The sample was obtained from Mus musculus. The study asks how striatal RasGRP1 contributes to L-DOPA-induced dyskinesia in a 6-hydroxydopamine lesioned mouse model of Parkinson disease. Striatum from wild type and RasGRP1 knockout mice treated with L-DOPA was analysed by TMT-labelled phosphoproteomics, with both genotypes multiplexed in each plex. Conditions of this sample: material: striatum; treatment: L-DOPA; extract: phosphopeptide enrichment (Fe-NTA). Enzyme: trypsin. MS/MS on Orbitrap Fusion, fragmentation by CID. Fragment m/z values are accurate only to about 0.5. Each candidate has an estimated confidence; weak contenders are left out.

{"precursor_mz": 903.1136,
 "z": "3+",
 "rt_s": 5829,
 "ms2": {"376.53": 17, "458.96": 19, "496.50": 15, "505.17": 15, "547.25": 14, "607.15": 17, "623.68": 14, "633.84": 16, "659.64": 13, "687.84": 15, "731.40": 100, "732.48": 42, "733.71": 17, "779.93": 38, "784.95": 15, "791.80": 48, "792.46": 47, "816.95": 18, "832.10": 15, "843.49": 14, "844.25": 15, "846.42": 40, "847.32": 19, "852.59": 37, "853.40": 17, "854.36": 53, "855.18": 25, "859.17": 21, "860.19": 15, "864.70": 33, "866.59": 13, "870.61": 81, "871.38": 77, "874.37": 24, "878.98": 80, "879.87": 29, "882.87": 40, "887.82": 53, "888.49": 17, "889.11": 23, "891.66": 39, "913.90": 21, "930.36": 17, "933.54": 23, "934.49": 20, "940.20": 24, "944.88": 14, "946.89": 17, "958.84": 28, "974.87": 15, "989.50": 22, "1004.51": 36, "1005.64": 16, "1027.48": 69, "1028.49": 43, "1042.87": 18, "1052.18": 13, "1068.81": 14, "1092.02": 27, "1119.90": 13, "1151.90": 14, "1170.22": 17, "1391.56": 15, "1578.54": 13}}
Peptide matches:
#1 [Acetyl]-SELNTK[TMT6plex]T[Phospho]PPAANQASDPEEK[TMT6plex] (low, 45%)
#2 [Acetyl]-SELNT[Phospho]K[TMT6plex]TPPAANQASDPEEK[TMT6plex] (very low, 30%)
#3 [Acetyl]-S[Phospho]ELNTK[TMT6plex]TPPAANQASDPEEK[TMT6plex] (very low, 25%)
Source protein: Purkinje cell protein 4-like protein 1 (Pcp4l1, Q6W8Q3)
Location: 2-21
Protein's organism: Mus musculus
Measured neutral mass: 2706.319 Da
Peak assignments (top candidate):
m/z 505.17: y2
m/z 659.64: y10++
m/z 731.40: y4
m/z 732.48: y4 isotope
m/z 791.80: y13++
m/z 843.49: b13-H2O++
m/z 846.42: y5
m/z 847.32: y5 isotope
m/z 852.59: b13++
m/z 870.61: parent-H3PO4+++
m/z 878.98: b14-H2O++
m/z 882.87: y14++ or b15-H3PO4++
m/z 887.82: b14++
m/z 933.54: y6
m/z 940.20: b16-H3PO4++
m/z 1004.51: y7
m/z 1005.64: y7 isotope
m/z 1027.48: b7-H3PO4
m/z 1028.49: b7-H3PO4 isotope
m/z 1052.18: y15-H2O++